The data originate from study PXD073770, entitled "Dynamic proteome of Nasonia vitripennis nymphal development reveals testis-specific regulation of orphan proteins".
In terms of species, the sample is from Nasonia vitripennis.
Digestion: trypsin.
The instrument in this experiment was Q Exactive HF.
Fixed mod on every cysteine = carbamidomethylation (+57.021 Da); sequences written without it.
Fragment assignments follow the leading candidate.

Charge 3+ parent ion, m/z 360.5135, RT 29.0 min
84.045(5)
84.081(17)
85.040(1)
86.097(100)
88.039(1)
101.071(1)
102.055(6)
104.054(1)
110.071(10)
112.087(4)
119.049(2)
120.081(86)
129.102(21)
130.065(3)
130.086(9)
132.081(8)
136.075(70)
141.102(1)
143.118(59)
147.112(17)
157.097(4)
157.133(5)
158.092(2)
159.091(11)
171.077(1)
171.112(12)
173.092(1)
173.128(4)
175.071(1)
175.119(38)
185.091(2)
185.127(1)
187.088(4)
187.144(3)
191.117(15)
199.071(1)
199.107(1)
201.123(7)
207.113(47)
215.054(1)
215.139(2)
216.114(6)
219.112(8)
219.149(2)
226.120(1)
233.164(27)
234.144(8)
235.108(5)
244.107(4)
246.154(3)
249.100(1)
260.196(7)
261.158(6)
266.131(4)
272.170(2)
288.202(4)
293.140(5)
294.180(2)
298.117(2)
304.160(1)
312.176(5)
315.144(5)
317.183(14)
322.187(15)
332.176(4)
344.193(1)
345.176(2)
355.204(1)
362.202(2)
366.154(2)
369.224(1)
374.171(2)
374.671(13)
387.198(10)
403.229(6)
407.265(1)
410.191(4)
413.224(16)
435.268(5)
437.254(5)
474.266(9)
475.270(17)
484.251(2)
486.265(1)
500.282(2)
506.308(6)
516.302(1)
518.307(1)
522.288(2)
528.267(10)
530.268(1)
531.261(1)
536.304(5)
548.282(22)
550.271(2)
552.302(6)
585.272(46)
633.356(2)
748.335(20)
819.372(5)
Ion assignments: 175.12 y1 +R | 312.18 y2 +H | 413.22 y3 +T | 207.11 y3^2 | 585.27 y5 +GD | 293.14 y5^2 | 748.34 y6 +Y | 374.67 y6^2 | 819.37 y7 +A | 410.19 y7^2 | 261.16 b2 +LF | 158.09 y1-17 | 366.15 y6-17^2 | 233.16 a2 | 191.12 internal FA-28 | 219.11 internal FA | 235.11 internal AY | 86.10 imm. L/I | 88.04 imm. D | 110.07 imm. H | 112.09 imm. R-17 | 120.08 imm. F | 136.08 imm. Y
Sequences that fit:
* LFAYGDTHR | 99%
Formula: C49H70N14O14
Monoisotopic mass: 1078.5196 Da
Precursor mass error: -0.9 ppm
Share of listed intensity explained: 55%
Bond coverage: 6 of 8
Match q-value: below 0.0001
Order taken from the database: L1-F2, G5-D6